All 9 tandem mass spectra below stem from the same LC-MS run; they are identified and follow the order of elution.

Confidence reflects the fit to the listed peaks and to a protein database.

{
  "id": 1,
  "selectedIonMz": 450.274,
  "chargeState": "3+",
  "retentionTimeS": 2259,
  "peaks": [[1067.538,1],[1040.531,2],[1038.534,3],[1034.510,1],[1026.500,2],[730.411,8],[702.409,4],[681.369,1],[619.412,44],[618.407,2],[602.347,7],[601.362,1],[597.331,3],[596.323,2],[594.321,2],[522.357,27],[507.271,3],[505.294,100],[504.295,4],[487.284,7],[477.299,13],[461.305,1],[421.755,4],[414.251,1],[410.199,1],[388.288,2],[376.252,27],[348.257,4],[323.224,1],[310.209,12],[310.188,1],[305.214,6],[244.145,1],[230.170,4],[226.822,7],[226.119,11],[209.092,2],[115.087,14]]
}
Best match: [TMTpro]-AEPQPAK[TMTpro]
Match probability: 0.95
PTMs: a TMTpro tag on the N-terminus and a TMTpro tag on K7; Bond coverage: 5 of 6
Peak identities:
226.119 PQ internal
305.214 intact tag
310.209 y3(2+)
348.257 a1
376.252 b1
414.251 y5-NH3(2+)
477.299 a2
487.284 y6(2+)
505.294 b2
522.357 y2
602.347 b3
619.412 y3
702.409 a4
730.411 b4

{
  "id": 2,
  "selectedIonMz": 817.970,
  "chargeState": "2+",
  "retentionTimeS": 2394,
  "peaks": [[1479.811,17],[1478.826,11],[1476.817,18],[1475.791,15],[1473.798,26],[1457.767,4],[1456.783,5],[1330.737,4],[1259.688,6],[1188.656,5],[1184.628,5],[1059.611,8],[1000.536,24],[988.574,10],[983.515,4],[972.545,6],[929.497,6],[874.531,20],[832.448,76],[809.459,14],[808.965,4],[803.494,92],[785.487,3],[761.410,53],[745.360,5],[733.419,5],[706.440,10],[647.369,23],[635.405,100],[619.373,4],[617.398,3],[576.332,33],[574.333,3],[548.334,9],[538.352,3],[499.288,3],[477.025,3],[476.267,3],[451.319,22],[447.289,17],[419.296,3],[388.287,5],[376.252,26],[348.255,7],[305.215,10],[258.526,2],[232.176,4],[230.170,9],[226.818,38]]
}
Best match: [TMTpro]-AAEANAPAPSK[TMTpro]
Match probability: 0.99
PTMs: a TMTpro tag on the N-terminus and a TMTpro tag on K11; Bond coverage: 10 of 10
Peak identities:
305.215 intact tag
348.255 a1
376.252 b1
419.296 a2
447.289 b2
451.319 y1
538.352 y2
548.334 a3
576.332 b3
617.398 y3-H2O
619.373 a4
635.405 y3
647.369 b4
706.440 y4
733.419 a5
761.410 b5
785.487 y5-H2O
803.494 y5
808.965 p-H2O(2+)
809.459 p-NH3(2+)
832.448 b6
874.531 y6
929.497 b7
972.545 a8
983.515 b8-NH3
988.574 y7
1000.536 b8
1059.611 y8
1184.628 b10
1188.656 y9
1259.688 y10

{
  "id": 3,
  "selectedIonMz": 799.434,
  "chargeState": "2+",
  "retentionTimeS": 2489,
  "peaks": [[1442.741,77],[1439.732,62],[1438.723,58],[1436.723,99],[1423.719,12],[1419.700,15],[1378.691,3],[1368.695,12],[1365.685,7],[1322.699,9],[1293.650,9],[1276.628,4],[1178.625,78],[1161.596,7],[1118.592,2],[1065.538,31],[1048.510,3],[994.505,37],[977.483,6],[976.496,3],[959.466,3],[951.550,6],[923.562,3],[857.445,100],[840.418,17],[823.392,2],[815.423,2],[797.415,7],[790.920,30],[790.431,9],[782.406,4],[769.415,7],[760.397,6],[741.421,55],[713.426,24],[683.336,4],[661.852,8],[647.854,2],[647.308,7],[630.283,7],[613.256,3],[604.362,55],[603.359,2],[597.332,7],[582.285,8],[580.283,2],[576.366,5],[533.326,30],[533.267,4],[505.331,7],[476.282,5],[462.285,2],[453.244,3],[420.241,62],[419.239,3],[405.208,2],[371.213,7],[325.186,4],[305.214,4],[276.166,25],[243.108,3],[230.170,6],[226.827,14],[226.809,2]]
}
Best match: [TMTpro]-DIAHPLNQETR
Match probability: 0.99
PTMs: a TMTpro tag on the N-terminus; Bond coverage: 9 of 10
Peak identities:
243.108 NQ internal
276.166 y2
305.214 intact tag
325.186 PLN internal
405.208 y3
419.239 IAHP internal
420.241 b1
453.244 PLNQ internal
476.282 b6(2+)
505.331 a2
533.267 y4
533.326 b2
576.366 a3
582.285 PLNQE internal
597.332 b8(2+)
604.362 b3
630.283 y5-NH3
647.308 y5
661.852 b9(2+)
683.336 PLNQET internal
713.426 a4
741.421 b4
760.397 y6
790.431 p-H2O(2+)
790.920 p-NH3(2+)
840.418 y7-NH3
857.445 y7
923.562 a6
951.550 b6
976.496 y8-H2O
977.483 y8-NH3
994.505 y8
1048.510 y9-NH3
1065.538 y9
1161.596 y10-NH3
1178.625 y10
1322.699 b9

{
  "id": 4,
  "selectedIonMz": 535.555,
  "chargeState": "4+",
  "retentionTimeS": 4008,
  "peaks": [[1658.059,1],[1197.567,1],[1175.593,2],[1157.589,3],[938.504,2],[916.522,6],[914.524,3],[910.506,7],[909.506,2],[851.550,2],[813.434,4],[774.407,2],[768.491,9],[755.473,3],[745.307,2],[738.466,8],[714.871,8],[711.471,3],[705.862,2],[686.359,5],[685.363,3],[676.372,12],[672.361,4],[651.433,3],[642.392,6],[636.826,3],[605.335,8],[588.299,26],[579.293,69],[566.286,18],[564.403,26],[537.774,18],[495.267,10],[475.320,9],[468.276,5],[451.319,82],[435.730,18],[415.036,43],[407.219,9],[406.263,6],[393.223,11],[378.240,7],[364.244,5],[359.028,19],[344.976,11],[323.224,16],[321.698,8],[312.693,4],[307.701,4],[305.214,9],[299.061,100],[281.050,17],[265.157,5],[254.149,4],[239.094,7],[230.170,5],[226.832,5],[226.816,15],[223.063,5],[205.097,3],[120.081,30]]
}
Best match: [TMTpro]-YHAHGFGTPVGFLK[TMTpro]
Match probability: 0.99
PTMs: a TMTpro tag on the N-terminus and a TMTpro tag on K14; Bond coverage: 12 of 13
Peak identities:
120.081 immonium F
205.097 GF internal
254.149 PVG internal
305.214 intact tag
407.219 b4(2+)
435.730 b5(2+)
451.319 y1
468.276 b1
537.774 b7(2+)
564.403 y2
579.293 b8-H2O(2+)
588.299 b8(2+)
605.335 b2
636.826 b9(2+)
676.372 b3
686.359 b10(2+)
705.862 b11-H2O(2+)
711.471 y3
714.871 b11(2+)
768.491 y4
813.434 b4
1157.589 b8-H2O
1175.593 b8

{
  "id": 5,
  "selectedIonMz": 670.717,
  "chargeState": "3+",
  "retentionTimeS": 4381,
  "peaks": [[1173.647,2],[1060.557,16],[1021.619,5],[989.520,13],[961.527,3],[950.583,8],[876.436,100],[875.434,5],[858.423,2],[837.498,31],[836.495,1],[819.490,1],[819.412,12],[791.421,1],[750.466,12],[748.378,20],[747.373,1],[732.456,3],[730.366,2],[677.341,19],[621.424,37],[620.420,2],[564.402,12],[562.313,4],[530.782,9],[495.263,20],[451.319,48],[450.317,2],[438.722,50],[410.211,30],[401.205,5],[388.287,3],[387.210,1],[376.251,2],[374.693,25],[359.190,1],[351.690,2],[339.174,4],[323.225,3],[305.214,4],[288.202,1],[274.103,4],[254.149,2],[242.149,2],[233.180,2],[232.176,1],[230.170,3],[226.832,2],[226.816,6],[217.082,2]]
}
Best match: [TMTpro]-AADDAAGLAISEGLK[TMTpro]
Match probability: 0.99
PTMs: a TMTpro tag on the N-terminus and a TMTpro tag on K15; Bond coverage: 13 of 14
Peak identities:
217.082 SE internal
242.149 AGL internal
274.103 SEG internal
305.214 intact tag
376.251 b1
401.205 AISE internal
451.319 y1
562.313 b3
564.402 y2
621.424 y3
677.341 b4
730.366 b5-H2O
732.456 y4-H2O
748.378 b5
750.466 y4
791.421 a6
819.412 b6
819.490 y5-H2O
837.498 y5
858.423 b7-H2O
876.436 b7
950.583 y6
961.527 a8
989.520 b8
1021.619 y7
1060.557 b9
1173.647 b10

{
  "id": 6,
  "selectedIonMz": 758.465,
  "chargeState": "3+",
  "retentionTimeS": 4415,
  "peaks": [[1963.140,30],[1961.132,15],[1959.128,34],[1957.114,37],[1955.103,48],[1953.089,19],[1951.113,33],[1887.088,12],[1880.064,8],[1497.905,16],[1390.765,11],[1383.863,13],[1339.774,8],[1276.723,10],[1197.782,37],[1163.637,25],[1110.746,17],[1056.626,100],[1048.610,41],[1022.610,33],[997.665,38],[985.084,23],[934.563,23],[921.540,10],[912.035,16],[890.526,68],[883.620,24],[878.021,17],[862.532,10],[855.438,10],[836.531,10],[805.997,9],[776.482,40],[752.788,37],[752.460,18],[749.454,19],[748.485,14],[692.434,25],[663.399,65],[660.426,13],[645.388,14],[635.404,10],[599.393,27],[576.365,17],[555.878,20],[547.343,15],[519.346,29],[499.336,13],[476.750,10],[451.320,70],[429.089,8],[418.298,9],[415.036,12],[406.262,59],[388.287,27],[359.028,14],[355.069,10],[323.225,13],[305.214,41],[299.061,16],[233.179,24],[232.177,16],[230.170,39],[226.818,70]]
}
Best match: [TMTpro]-TLGSINWSLNK[TMTpro]K[TMTpro]
Match probability: 0.99
PTMs: a TMTpro tag on the N-terminus, a TMTpro tag on K11 and a TMTpro tag on K12; Bond coverage: 11 of 11
Peak identities:
305.214 intact tag
406.262 b1
451.320 y1
499.336 y3(2+)
519.346 b2
555.878 y4(2+)
576.365 b3
599.393 y5(2+)
635.404 a4
645.388 b4-H2O
663.399 b4
692.434 y6(2+)
748.485 a5
749.454 y7(2+)
752.460 p-H2O(3+)
752.788 p-NH3(3+)
776.482 b5
805.997 y8(2+)
862.532 a6
878.021 y10(2+)
883.620 y2
890.526 b6
912.035 b11(2+)
934.563 y11(2+)
997.665 y3
1110.746 y4
1163.637 b8
1197.782 y5
1276.723 b9
1383.863 y6
1390.765 b10
1497.905 y7

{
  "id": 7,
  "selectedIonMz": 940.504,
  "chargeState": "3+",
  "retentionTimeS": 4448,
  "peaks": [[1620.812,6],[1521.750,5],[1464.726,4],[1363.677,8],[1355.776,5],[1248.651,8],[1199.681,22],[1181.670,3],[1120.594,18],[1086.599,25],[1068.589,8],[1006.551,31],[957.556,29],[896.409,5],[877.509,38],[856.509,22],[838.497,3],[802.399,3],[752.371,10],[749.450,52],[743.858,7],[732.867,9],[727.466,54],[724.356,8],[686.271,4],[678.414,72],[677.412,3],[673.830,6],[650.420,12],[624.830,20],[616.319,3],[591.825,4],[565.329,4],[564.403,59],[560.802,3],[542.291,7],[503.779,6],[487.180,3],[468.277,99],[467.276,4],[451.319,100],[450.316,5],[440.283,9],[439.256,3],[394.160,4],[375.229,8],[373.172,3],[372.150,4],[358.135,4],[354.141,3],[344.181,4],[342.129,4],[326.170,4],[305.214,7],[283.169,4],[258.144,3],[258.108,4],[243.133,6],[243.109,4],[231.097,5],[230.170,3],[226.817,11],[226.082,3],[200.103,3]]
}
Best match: [TMTpro]-YPIAQENQDTGVIETEYIK[TMTpro]
Match probability: 0.99
PTMs: a TMTpro tag on the N-terminus and a TMTpro tag on K19; Bond coverage: 18 of 18
Peak identities:
200.103 AQ internal
231.097 ET internal
243.109 NQ internal
243.133 IE internal
258.108 QE internal
258.144 TGV internal
305.214 intact tag
326.170 IET-H2O internal
344.181 IET internal
354.141 QEN-H2O internal
358.135 NQD internal
372.150 QEN internal
373.172 DTGV internal
394.160 TEY internal
440.283 a1
451.319 y1
468.277 b1
487.180 ENQD internal
564.403 y2
565.329 b2
650.420 a3
678.414 b3
727.466 y3
749.450 b4
838.497 y4-H2O
856.509 y4
877.509 b5
957.556 y5
1006.551 b6
1068.589 y6-H2O
1086.599 y6
1120.594 b7
1181.670 y7-H2O
1199.681 y7
1248.651 b8
1355.776 y9
1363.677 b9
1464.726 b10
1521.750 b11
1620.812 b12

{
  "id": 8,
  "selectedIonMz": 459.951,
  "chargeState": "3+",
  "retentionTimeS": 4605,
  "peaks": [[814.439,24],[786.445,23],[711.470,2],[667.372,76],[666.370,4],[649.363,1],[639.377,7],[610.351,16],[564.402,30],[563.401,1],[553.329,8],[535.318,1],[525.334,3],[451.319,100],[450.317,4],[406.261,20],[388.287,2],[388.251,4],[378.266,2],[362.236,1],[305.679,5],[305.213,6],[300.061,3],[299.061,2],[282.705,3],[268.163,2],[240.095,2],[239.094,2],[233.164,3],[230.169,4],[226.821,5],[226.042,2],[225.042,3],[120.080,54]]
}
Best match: [TMTpro]-TFGGFLK[TMTpro]
Match probability: 0.99
PTMs: a TMTpro tag on the N-terminus and a TMTpro tag on K7; Bond coverage: 6 of 6
Peak identities:
120.080 immonium F
282.705 y2(2+)
305.213 intact tag
378.266 a1
406.261 b1
451.319 y1
525.334 a2
535.318 b2-H2O
553.329 b2
564.402 y2
610.351 b3
639.377 a4
649.363 b4-H2O
667.372 b4
711.470 y3
786.445 a5
814.439 b5

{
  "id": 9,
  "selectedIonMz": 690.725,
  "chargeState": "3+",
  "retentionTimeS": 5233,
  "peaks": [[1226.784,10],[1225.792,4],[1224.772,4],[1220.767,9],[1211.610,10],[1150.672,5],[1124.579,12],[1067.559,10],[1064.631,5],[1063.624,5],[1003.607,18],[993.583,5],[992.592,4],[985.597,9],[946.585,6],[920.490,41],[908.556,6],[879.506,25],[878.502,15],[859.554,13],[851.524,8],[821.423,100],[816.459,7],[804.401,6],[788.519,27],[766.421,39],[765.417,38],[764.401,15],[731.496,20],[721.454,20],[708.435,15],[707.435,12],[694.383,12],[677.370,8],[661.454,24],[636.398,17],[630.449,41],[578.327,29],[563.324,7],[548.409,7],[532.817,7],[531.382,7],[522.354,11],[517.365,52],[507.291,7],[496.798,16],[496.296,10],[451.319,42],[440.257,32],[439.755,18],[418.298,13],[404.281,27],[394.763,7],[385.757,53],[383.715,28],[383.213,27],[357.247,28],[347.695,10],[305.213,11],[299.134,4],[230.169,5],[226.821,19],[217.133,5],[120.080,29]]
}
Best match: [TMTpro]-VLLTGASGFVGSNFLQR
Match probability: 0.99
PTMs: a TMTpro tag on the N-terminus; Bond coverage: 13 of 16
Peak identities:
120.080 immonium F
305.213 intact tag
404.281 b1
517.365 b2
563.324 y4
630.449 b3
677.370 y5
731.496 b4
764.401 y6
788.519 b5
804.401 y7-NH3
821.423 y7
859.554 b6
920.490 y8
946.585 b7
985.597 b8-H2O
1003.607 b8
1067.559 y9
1124.579 y10
1150.672 b9
1211.610 y11

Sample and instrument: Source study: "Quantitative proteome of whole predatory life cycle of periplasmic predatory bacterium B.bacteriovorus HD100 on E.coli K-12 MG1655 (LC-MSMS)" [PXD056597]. Organism: Bdellovibrio bacteriovorus HD100. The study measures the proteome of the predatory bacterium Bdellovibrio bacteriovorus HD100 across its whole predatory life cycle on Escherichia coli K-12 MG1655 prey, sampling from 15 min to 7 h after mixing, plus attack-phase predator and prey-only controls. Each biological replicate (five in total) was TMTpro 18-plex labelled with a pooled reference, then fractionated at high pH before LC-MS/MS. The digestion used trypsin. Source instrument: Orbitrap Fusion Lumos.